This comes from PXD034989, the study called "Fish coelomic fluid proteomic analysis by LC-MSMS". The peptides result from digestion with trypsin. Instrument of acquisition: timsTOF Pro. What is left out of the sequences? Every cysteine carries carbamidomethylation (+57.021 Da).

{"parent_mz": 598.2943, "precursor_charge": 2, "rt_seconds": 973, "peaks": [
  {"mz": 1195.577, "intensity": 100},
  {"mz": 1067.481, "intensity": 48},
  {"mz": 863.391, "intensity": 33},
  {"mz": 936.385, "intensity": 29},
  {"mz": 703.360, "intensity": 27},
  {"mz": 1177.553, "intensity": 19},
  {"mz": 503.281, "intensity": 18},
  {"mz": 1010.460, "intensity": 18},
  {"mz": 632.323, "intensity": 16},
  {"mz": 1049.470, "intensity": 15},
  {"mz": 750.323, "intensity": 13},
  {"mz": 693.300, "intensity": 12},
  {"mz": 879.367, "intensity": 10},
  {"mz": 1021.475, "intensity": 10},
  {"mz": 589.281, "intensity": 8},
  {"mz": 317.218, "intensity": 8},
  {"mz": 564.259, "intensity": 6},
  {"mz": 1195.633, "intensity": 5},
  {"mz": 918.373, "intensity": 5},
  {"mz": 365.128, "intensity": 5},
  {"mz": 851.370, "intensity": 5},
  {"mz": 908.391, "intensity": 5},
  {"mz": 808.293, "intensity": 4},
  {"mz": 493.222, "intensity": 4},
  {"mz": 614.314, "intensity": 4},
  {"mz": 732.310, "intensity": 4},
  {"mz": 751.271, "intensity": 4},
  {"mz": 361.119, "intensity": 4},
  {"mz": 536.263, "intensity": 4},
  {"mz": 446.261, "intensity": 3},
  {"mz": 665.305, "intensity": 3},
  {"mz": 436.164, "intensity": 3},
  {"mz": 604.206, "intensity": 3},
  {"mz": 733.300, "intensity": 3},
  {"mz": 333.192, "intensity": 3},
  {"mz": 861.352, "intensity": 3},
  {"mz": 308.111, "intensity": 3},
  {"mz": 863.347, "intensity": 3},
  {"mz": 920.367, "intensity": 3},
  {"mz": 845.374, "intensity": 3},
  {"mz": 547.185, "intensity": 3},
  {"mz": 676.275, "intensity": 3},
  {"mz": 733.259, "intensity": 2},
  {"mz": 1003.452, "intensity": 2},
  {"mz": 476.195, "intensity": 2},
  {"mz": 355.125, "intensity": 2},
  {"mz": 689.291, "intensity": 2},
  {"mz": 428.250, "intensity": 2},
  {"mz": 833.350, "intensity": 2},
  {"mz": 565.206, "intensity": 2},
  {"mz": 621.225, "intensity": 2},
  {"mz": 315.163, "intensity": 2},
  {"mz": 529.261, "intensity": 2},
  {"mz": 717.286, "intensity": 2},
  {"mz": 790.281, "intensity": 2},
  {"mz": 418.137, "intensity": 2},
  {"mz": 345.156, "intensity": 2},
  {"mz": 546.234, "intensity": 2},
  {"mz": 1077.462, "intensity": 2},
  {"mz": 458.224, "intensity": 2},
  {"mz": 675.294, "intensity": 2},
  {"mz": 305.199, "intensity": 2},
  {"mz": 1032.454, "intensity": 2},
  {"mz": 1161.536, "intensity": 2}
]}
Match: KGFCAEGEGLK - 99%
Modified residues: only the fixed ones
Chemical formula: C51H82N14O17S
Bond coverage: 10 of 10
Neutral mass: 1194.574 Da
Identified fragments:
- 305.199: a3
- 317.218: y3
- 333.192: b3
- 361.119: int CAE
- 365.128: int GFC
- 418.137: int CAEG
- 428.250: y4-18
- 436.164: int GFCA
- 446.261: y4
- 476.195: b4-17
- 493.222: b4
- 503.281: y5
- 536.263: a5
- 564.259: b5
- 589.281: parent-18^2
- 614.314: y6-18
- 632.323: y6
- 665.305: a6
- 675.294: b6-18
- 676.275: b6-17
- 693.300: b6
- 703.360: y7
- 732.310: b7-18
- 733.300: b7-17
- 750.323: b7
- 845.374: y8-18
- 851.370: a8
- 861.352: b8-18
- 863.391: y8
- 879.367: b8
- 908.391: a9
- 918.373: b9-18
- 936.385: b9
- 1010.460: y9
- 1021.475: a10
- 1049.470: b10
- 1067.481: y10
- 1195.577: parent